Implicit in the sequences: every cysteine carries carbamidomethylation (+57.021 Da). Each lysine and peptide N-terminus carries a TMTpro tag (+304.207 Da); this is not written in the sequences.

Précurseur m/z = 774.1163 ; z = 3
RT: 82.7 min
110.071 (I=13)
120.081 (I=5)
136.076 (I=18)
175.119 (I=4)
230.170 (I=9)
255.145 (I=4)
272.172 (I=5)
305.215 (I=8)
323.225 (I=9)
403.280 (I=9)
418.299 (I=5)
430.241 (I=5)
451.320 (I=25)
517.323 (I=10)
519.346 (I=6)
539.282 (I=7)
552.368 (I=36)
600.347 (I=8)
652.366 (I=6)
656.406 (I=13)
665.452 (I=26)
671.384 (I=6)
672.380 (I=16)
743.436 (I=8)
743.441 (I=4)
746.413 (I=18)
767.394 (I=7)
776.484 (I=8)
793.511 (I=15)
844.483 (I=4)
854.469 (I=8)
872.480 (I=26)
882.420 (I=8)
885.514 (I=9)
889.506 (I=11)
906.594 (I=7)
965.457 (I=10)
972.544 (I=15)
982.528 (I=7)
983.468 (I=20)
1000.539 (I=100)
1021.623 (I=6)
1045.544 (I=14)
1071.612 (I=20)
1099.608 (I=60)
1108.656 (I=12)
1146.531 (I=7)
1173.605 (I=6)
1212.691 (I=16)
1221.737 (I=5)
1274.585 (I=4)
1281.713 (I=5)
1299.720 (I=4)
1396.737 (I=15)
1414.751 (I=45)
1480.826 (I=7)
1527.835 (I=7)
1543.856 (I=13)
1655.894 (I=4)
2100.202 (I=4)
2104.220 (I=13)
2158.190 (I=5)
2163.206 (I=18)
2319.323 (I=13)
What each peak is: 110.071 -> imm. H | 305.215 -> intact tag | 418.299 -> b1 | 451.320 -> y1 | 519.346 -> b2 | 552.368 -> y2 | 656.406 -> b3 | 665.452 -> y3 | 743.436 -> b4 | 776.484 -> y4-17 | 793.511 -> y4 | 844.483 -> a5 | 854.469 -> b5-18 | 872.480 -> b5 | 906.594 -> y5 | 972.544 -> a6 | 982.528 -> b6-18 | 1000.539 -> b6 | 1021.623 -> y6 | 1071.612 -> a7 | 1099.608 -> b7 | 1108.656 -> y7 | 1212.691 -> b8 | 1221.737 -> y8 | 1281.713 -> b9-18 | 1299.720 -> b9 | 1396.737 -> b10-18 | 1414.751 -> b10 | 1527.835 -> b11 | 1655.894 -> b12
Likeliest peptide: LTHSEQVLSDLQLTK
Probability: 0.99
Modified residues: only the fixed ones; Calculated mass: 2319.3295 Da; Precursor error: -1.0 ppm; Share of listed intensity explained: 63%; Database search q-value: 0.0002; Measured neutral mass: 2319.327 Da

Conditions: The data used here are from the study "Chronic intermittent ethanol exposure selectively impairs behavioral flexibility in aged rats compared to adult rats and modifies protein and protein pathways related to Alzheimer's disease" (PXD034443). The sample derives from Rattus norvegicus. The sample: material: hippocampus; time: young adult (8 weeks old at start); tmt mix: ethanol gavage and water gavage rats; fraction: 5. Digestion enzyme: trypsin. The data come from Q Exactive HF.